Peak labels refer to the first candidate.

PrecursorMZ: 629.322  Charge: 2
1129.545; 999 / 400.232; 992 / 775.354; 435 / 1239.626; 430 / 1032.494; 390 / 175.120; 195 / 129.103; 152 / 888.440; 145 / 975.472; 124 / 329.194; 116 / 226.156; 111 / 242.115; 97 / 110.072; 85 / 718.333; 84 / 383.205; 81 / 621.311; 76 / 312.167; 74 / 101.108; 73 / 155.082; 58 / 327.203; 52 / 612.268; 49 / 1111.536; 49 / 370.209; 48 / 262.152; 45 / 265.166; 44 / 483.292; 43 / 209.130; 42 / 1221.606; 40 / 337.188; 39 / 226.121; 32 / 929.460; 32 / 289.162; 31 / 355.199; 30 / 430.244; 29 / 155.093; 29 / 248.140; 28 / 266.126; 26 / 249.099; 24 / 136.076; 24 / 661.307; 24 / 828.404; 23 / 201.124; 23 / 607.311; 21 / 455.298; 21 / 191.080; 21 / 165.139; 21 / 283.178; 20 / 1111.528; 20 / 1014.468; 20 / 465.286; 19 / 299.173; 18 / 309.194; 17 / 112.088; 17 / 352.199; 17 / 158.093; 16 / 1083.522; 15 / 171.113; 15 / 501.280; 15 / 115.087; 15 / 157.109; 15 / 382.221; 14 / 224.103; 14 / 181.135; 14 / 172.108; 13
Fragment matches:
ion	m/z
y1	175.120
y3	329.194
y4	430.244
y5	501.280
y6	661.307
y7	718.333
y8	775.354
y9	888.440
y10	975.472
y11	1032.494
y12	1129.545
b2	226.156
b3	283.178
b4	370.209
b5	483.292
b7²⁺	299.173
b9	828.404
b10	929.460
b12	1083.522
y1-H2O	157.109
y1-NH3	158.093
y3-NH3	312.167
y12-H2O	1111.528
b2-NH3	209.130
b3-H2O	265.166
b4-H2O	352.199
b5-H2O	465.286
b6-NH3²⁺	262.152
a1	101.108
a5	455.298
int. PG	155.082
int. IG	171.113
int. SI	201.124
int. PGS-H2O	224.103
int. PGS	242.115
int. PGSI	355.199
immonium R-NH3	112.088
Candidates: {"KPGSIGGC[Carbamidomethyl]ATPGR": "99%"}
Mods: carbamidomethylation on C8
Chemical formula: C51H88N18O17S
Theoretical neutral mass: 1256.6296 Da
Share of listed intensity explained: 59%
Bonds covered: 11 of 12
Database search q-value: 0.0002
Protein match: Large ribosomal subunit protein uL3 (rplC, A0ABY3Z5R3)
Species: Streptomyces rimosus
Residues the ladder does not order: P11-G12

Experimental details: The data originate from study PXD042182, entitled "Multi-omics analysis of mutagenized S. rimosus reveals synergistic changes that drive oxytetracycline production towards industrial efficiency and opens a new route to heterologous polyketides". The origin of the sample is Streptomyces rimosus subsp. rimosus. The sample: material: cells. The sample was digested using trypsin. The peptides were measured on Q Exactive HF. Peaks come from MaxQuant's processed lists, in which most multiply charged fragments are given as 1+.